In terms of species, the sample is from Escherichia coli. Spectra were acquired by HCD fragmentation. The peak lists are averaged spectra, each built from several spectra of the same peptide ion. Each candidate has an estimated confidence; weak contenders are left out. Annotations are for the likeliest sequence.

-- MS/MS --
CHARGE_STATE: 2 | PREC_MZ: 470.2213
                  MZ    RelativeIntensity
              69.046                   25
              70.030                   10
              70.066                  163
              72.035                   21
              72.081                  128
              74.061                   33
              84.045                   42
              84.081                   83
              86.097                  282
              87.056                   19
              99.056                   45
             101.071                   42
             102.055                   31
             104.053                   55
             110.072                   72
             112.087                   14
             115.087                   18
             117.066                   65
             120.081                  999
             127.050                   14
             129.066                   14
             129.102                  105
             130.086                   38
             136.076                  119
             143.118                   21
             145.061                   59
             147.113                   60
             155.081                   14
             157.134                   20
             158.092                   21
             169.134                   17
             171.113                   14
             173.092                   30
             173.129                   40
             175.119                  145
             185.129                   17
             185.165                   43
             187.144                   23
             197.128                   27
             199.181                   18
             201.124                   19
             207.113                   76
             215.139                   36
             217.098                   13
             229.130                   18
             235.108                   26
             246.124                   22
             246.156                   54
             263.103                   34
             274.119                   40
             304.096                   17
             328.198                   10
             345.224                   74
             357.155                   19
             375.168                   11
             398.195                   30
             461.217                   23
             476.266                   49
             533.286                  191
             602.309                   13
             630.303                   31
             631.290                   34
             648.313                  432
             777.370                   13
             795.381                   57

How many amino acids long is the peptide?
It contains 9 residues.

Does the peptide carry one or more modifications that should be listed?
Yes, namely deamidation on N4.

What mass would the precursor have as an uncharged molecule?
938.428 Da, obtained as 2 × (m/z − 1.00728).

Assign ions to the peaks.
72.08 imm(V); 104.05 imm(M); 112.09 imm(R-NH3); 117.07 a2; 120.08 imm(F); 127.05 b2-H2O; 143.12 int VA-CO; 145.06 b2; 158.09 y1-NH3; 171.11 int VA; 175.12 y1; 207.11 int SF-CO; 217.10 int SF-H2O; 229.13 y2-NH3; 235.11 int SF; 246.16 y2; 263.10 int FN(+0.98); 274.12 b3-H2O; 304.10 int N(+0.98)GM; 328.20 y3-NH3; 345.22 y3; 398.20 y7++; 461.22 precursor-H2O++; 476.27 y4; 533.29 y5; 631.29 y6-NH3; 648.31 y6; 795.38 y7

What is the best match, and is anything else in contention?
GSFN(+0.98)GMVAR
Conf.: very high

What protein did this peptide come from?
Quinone reductase (chrR, P0AGE6), residues 17 to 25.